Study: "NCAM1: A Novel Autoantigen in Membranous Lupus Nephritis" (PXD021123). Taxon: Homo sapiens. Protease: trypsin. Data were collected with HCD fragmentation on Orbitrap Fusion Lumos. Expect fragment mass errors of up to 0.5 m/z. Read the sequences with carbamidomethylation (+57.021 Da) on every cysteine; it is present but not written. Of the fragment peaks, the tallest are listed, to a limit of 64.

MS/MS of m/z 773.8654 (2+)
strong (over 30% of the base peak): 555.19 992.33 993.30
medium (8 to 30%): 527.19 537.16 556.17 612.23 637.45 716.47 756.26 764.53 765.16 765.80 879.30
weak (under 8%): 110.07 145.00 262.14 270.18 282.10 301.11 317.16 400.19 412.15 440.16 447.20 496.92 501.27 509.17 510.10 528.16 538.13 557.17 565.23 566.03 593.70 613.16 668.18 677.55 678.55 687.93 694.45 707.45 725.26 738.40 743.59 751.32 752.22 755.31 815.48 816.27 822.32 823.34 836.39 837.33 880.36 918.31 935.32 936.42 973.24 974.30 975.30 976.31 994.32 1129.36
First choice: DGTSGHP[Oxidation]GP[Oxidation]IGPP[Oxidation]GPR
Estimated confidence: 40%
Could also be: DGTSGHP[Oxidation]GPIGPP[Oxidation]GP[Oxidation]R, probability 15%; DGTSGHP[Oxidation]GPIGP[Oxidation]P[Oxidation]GPR, probability 5%
Positional isomers that this scan does not fully resolve.
Assignments (top candidate): Imm-H at 110.07, a2 at 145.00, b5-H2O at 400.19, y9^2 at 440.16, a6 at 527.19, b6-H2O at 537.16, b6-H2O+i at 538.13, b6 at 555.19, b6+i at 556.17, y11^2 at 565.23, y12^2 at 593.70, y13^2 at 637.45, b7 at 668.18, y15^2 at 716.47, b8 at 725.26, prec-H2O^2 at 764.53, prec-NH3^2 at 765.80, y8 at 822.32, y8+i at 823.34, y9 at 879.30, y9+i at 880.36, y10 at 992.33, y10+i at 993.30, y11 at 1129.36